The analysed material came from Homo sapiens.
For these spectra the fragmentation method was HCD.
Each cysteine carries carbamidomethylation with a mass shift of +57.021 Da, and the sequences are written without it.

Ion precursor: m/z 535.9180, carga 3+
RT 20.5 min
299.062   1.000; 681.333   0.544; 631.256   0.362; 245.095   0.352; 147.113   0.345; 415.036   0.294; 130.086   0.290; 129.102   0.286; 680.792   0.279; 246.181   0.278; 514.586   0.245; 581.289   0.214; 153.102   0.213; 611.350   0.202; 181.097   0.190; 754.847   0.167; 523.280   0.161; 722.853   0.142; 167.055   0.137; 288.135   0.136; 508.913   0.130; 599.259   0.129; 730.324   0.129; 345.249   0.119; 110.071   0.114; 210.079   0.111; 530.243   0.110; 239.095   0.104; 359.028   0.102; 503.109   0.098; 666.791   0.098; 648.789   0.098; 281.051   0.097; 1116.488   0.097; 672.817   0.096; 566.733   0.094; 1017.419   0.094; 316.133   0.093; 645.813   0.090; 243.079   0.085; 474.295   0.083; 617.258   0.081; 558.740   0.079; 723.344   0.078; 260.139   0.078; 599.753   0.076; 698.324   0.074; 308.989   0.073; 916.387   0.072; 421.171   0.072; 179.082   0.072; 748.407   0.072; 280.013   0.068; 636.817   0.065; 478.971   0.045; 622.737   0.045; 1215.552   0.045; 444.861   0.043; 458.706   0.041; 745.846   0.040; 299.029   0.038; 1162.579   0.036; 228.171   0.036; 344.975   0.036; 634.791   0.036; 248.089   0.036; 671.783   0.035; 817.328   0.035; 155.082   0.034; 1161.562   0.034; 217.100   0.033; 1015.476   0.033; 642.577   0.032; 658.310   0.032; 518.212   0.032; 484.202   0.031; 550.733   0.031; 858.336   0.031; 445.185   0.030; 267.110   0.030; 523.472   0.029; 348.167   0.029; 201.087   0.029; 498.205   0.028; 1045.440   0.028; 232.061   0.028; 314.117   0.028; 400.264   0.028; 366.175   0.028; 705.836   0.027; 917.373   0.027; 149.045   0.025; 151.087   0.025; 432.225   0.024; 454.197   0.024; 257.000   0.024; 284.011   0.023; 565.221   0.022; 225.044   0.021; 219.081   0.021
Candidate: PM(+15.99)AEGGGQNHHEVVK
Estimated confidence: 99%
Modifications: oxidation on M2 | Elemental formula: C66H104N22O23S | Monoisotopic mass: 1604.7365 Da | Intensity explained: 53% | Backbone bonds with an ion: 10 of 14 | Protein's organism: Homo sapiens | Stretches of unproven order: G5-N9
Annotation: y13++ (681.333), b12++ (631.256), b2+ (245.095), y1+ (147.113), y1-NH3+ (130.086), y1-H2O+ (129.102), b13++ (680.792), y2+ (246.181), prec-CH4SO+++ (514.586), y11++ (581.289), y5+ (611.350), b2-CH4SO+ (181.097), y14++ (754.847), y14-CH4SO++ (722.853), a3+ (288.135), b14++ (730.324), y3+ (345.249), imm H (110.071), prec-NH3+++ (530.243), y13-NH3++ (672.817), b11++ (566.733), b3+ (316.133), y12++ (645.813), y4+ (474.295), y6+ (748.407), y12-H2O++ (636.817), b12-NH3++ (622.737), y14-H2O++ (745.846), y2-H2O+ (228.171), b13-H2O++ (671.783), y11+ (1161.562), a2+ (217.100), int(NHHE) (518.212), b9+ (858.336), int(HE) (267.110), int(HEV-H2O) (348.167), int(AE) (201.087), b10++ (498.205), int(HEV) (366.175), int(M(+15.99)A) (219.081)